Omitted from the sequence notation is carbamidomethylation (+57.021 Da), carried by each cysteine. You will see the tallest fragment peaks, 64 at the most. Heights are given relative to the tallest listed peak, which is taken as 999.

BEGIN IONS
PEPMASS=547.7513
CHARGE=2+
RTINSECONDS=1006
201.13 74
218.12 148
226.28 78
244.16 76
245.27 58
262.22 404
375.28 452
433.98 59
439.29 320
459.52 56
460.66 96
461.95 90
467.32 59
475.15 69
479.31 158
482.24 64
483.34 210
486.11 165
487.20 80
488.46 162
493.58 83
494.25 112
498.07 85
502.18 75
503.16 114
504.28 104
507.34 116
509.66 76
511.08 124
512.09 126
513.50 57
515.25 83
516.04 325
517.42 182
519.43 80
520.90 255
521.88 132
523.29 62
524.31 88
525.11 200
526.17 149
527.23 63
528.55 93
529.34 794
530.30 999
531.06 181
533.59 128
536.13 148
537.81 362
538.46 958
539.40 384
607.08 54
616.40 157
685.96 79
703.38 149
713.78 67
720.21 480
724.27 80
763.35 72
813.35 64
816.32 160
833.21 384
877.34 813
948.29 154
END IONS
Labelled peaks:
  218.12 b2
  244.16 y2-H2O
  262.22 y2
  375.28 y3
  439.29 y7²⁺
  479.31 b4
  488.46 y4
  519.43 y8²⁺
  538.46 p-H2O²⁺
  607.08 b5
  616.40 y5
  703.38 b6-NH3
  720.21 b6
  763.35 y6
  816.32 b7-NH3
  833.21 b7
  877.34 y7
  948.29 b8
Proposed sequence: GCNM[Oxidation]QIIDK (prob. 99%)
Elemental formula: C43H75N13O16S2; Precursor mass error: -1.4 ppm; Explained intensity: 42%; Bonds covered: 8 of 8; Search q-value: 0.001

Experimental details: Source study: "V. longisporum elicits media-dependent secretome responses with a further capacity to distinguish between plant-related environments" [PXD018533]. Sample from Verticillium longisporum. The sample: strain: Vl43; material: culture supernatant (exoproteome); medium: simulated xylem medium; time: 4 days in test medium after 4 days pre-culture. Protein cleavage by trypsin. Acquisition details: instrument LTQ Orbitrap Velos, fragmentation CID. Fragment tolerance: 0.5 m/z.